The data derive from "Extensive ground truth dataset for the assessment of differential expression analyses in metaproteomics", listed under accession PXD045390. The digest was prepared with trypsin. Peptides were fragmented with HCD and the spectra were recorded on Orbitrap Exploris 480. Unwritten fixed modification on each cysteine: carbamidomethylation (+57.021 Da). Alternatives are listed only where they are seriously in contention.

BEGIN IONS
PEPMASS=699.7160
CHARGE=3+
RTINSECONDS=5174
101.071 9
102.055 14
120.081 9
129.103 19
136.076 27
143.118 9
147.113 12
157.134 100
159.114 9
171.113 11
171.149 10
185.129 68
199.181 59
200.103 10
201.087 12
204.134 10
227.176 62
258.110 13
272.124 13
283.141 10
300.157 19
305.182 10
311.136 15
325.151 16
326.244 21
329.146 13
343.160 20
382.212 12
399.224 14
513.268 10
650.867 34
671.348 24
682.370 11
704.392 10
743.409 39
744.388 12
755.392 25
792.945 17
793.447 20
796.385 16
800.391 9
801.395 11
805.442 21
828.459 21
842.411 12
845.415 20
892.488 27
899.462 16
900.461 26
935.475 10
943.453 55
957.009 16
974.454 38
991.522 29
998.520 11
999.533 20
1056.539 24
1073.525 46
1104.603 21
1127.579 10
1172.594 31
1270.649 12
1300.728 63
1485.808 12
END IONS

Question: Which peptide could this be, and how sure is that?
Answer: ALEGAAVGQPVLWTGKDVTGK (confidence 0.99)

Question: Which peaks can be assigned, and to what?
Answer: y1 at 147.113, y2 at 204.134, y3 at 305.182, y7 at 704.392, y8 at 805.442, y9 at 991.522, y10 at 1104.603, y12 at 1300.728, y12²⁺ at 650.867, y14 at 1485.808, y14²⁺ at 743.409, y15²⁺ at 792.945, y16²⁺ at 828.459, y18²⁺ at 892.488, y19²⁺ at 957.009, b2 at 185.129, b6 at 513.268, y1-H2O at 129.103, a2 at 157.134, internal-GAA at 200.103, internal-EGA at 258.110, internal-GQP at 283.141, internal-LEG at 300.157, internal-EGAA at 329.146, Q immonium at 101.071, E immonium at 102.055, y15²⁺ M+1 at 793.447
Another precursor seems to contribute: EAAAIFDQTSFAK, 2+, precursor 699.85. Ions: b2 at 201.087, b3 at 272.124, b4 at 343.160, y7 at 796.385, y8 at 943.453, y9 at 1056.539, y10 at 1127.579